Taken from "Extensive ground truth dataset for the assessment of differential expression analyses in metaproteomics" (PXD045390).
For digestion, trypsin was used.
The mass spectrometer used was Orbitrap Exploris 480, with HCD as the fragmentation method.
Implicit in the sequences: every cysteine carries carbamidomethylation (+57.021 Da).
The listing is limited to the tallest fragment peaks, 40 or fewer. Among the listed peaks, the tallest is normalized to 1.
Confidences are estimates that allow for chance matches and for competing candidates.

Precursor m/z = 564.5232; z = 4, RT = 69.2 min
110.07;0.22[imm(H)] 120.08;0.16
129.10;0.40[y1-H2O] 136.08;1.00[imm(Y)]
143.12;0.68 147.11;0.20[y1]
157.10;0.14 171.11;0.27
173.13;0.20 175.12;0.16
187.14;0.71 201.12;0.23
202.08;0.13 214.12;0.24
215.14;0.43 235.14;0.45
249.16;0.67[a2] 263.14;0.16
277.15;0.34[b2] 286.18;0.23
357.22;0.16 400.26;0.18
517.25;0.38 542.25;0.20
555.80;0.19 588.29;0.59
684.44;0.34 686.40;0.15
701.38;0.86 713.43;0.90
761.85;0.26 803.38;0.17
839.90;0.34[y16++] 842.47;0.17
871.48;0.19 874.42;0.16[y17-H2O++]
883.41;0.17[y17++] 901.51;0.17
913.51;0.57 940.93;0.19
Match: IYVNSPGGHVESGDSIHDMIK
Match confidence: low, 60%
Apparently also in the isolation window: VGTGIIAGGPMR, 2+, precursor 564.81. Ions: b2 157.10, y1 175.12, y5 517.25, y6 588.29, y7 701.38, y9 871.48